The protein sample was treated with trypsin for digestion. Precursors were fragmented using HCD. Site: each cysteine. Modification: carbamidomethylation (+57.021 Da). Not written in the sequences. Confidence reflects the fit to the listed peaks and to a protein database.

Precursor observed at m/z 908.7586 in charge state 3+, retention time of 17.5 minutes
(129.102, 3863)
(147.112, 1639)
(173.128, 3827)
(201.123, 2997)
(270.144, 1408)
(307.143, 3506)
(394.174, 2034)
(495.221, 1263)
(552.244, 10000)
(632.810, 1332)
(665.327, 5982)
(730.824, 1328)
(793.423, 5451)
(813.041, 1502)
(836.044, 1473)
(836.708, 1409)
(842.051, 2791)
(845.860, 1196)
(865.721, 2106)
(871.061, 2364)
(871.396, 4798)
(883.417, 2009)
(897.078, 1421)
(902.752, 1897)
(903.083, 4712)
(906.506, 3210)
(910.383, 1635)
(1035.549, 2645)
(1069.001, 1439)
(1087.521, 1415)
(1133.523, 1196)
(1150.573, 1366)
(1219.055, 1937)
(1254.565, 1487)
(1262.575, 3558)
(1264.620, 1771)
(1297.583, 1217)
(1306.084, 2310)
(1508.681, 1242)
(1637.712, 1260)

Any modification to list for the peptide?
No reportable modification.

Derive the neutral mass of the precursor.
Mass (neutral) 2723.254 Da, computed as (m/z − 1.00728) × 3.

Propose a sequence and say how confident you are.
LSSGNEENKKEEDNDEIKIGTSCK
Match confidence: confident

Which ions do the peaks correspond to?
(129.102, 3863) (y1-H2O+)
(147.112, 1639) (y1+)
(173.128, 3827) (a2+)
(201.123, 2997) (b2+)
(270.144, 1408) (b3-H2O+)
(307.143, 3506) (y2+)
(394.174, 2034) (y3+)
(495.221, 1263) (y4+)
(552.244, 10000) (y5+)
(632.810, 1332) (y11++)
(665.327, 5982) (y6+)
(730.824, 1328) (b13++)
(793.423, 5451) (y7+)
(813.041, 1502) (y21+++)
(836.044, 1473) (?)
(836.708, 1409) (?)
(842.051, 2791) (y22+++)
(845.860, 1196) (?)
(865.721, 2106) (?)
(871.061, 2364) (y23+++)
(871.396, 4798) (y23+++ isotope)
(883.417, 2009) (y15++)
(897.078, 1421) (?)
(902.752, 1897) (prec-H2O+++)
(903.083, 4712) (prec-NH3+++)
(906.506, 3210) (y8+)
(910.383, 1635) (?)
(1035.549, 2645) (y9+)
(1069.001, 1439) (y18++)
(1087.521, 1415) (b10+)
(1133.523, 1196) (y19++)
(1150.573, 1366) (y10+)
(1219.055, 1937) (y21++)
(1254.565, 1487) (?)
(1262.575, 3558) (y22++)
(1264.620, 1771) (y11+)
(1297.583, 1217) (y23-NH3++)
(1306.084, 2310) (y23++)
(1508.681, 1242) (y13+)
(1637.712, 1260) (y14+)